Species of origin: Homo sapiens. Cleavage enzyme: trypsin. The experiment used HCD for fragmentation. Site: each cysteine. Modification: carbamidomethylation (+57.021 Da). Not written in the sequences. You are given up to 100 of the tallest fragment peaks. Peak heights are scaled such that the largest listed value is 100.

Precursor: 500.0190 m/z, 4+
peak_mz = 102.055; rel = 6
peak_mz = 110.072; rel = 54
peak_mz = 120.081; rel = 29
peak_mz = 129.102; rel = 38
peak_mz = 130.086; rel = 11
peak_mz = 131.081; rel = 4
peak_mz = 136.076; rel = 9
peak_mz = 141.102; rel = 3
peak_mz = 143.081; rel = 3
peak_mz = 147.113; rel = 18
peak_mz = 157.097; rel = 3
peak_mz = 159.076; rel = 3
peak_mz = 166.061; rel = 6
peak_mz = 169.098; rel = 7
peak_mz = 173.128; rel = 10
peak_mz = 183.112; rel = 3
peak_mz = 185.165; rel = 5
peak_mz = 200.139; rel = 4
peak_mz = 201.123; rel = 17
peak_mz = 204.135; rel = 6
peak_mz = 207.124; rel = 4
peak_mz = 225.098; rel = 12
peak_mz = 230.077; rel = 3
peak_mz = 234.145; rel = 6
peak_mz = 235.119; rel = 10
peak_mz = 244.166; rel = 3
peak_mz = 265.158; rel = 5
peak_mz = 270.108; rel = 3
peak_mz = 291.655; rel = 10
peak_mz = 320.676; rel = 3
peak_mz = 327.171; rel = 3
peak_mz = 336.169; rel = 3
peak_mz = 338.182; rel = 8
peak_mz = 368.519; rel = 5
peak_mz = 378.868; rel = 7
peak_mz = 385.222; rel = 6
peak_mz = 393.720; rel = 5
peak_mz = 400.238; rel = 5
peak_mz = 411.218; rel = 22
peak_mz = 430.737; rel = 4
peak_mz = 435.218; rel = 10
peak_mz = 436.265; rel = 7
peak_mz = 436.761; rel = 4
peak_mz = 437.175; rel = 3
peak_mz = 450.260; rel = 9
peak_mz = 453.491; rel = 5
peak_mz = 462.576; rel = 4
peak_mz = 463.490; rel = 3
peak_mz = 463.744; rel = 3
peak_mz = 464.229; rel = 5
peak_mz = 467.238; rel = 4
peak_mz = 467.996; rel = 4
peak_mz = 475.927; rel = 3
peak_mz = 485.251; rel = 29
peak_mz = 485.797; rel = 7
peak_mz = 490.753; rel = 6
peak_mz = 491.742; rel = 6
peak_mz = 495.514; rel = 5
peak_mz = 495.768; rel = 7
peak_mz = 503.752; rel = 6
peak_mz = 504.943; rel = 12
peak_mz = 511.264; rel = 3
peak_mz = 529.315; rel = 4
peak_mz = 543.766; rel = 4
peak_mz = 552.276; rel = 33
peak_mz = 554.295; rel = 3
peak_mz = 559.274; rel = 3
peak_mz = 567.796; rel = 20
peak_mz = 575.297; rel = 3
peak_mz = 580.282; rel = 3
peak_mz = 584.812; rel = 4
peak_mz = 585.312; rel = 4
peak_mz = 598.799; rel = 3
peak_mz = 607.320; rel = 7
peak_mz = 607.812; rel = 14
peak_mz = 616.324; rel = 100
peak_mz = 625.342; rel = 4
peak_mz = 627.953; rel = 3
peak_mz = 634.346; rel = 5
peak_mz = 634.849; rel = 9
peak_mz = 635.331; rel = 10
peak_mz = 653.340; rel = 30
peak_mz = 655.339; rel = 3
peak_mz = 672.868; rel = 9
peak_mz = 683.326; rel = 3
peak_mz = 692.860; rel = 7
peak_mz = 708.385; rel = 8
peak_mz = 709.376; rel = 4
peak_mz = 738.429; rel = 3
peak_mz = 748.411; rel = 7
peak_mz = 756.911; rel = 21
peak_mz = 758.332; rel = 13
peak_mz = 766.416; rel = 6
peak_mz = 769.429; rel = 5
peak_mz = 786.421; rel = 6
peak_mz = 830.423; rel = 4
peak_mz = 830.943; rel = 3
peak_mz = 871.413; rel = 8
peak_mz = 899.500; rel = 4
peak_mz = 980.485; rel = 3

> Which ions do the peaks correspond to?
* 147.113 = y1+ +K
* 234.145 = y2+ +S
* 430.737 = y7++
* 567.796 = y9++ +HH
* 378.868 = y9+++
* 616.324 = y10++ +P
* 411.218 = y10+++
* 672.868 = y11++ +L
* 708.385 = y12++ +A
* 756.911 = y13++ +P
* 504.943 = y13+++
* 225.098 = b2+ +HS
* 338.182 = b3+ +I
* 485.251 = b4+ +F
* 291.655 = b5++ +P
* 653.340 = b6+ +A
* 327.171 = b6++
* 129.102 = y1-H2O+
* 130.086 = y1-NH3+
* 529.315 = y4-NH3+
* 786.421 = y6-NH3+
* 490.753 = y8-NH3++
* 607.320 = y10-H2O++
* 607.812 = y10-NH3++
* 467.238 = b4-H2O+
* 635.331 = b6-H2O+
* 748.411 = b7-H2O+
* 625.342 = a6+
* 495.514 = parent-H2O++++
* 495.768 = parent-NH3++++
* 141.102 = internal-PA-CO
* 169.098 = internal-PA
* 173.128 = internal-SI-CO
* 183.112 = internal-SI-H2O
* 201.123 = internal-SI
* 207.124 = internal-PH-CO
* 235.119 = internal-PH
* 400.238 = internal-RRS
* 102.055 = Imm-E
* 110.072 = Imm-H
* 120.081 = Imm-F

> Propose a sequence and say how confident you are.
HSIFPALPHHGQERRSK
ID confidence: 99%

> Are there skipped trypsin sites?
The sequence shows 2: after R14 and R15.

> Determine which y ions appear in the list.
y1, y2, y7, y9, y10, y11, y12 and y13.

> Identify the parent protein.
E3 ubiquitin-protein ligase HECW1 (HECW1, Q76N89), residues 238 to 254.